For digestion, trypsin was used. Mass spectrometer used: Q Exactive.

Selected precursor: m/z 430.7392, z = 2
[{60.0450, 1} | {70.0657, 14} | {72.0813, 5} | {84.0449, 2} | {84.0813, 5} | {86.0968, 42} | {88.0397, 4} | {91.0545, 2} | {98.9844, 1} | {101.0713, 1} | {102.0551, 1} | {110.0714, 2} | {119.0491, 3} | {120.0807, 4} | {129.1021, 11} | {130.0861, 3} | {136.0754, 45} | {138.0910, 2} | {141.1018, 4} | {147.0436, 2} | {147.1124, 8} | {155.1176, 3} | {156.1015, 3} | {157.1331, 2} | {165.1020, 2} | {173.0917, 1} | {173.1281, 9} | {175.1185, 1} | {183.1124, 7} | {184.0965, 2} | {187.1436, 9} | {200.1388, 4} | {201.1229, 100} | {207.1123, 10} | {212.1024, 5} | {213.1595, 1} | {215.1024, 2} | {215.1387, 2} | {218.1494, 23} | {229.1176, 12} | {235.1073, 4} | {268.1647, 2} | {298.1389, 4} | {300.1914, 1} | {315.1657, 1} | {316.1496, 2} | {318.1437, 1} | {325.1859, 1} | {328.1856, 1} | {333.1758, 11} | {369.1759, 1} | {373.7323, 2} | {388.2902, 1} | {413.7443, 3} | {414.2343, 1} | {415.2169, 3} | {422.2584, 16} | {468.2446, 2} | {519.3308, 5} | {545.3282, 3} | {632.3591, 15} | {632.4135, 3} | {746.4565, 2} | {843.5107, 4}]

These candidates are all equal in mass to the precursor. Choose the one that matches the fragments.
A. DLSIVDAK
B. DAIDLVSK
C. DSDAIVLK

Best fit: A
Ion matches (b and y): 7 for A, 1 for B and 1 for C.

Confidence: 0.98
Annotation: y1 (147.1124); y2 (218.1494); y3 (333.1758); y5 (545.3282); y6 (632.3591); b2 (229.1176); b3 (316.1496); y1-H2O (129.1021); y1-NH3 (130.0861); y2-H2O (200.1388); y3-H2O (315.1657); y4-H2O (414.2343); y4-NH3 (415.2169); b3-H2O (298.1389); a1 (88.0397); a2 (201.1229); internal IV (213.1595); internal VD (215.1024); internal SIV (300.1914); internal IVD (328.1856); S immonium (60.0450); V immonium (72.0813); K-NH3 immonium (84.0813); L/I immonium (86.0968)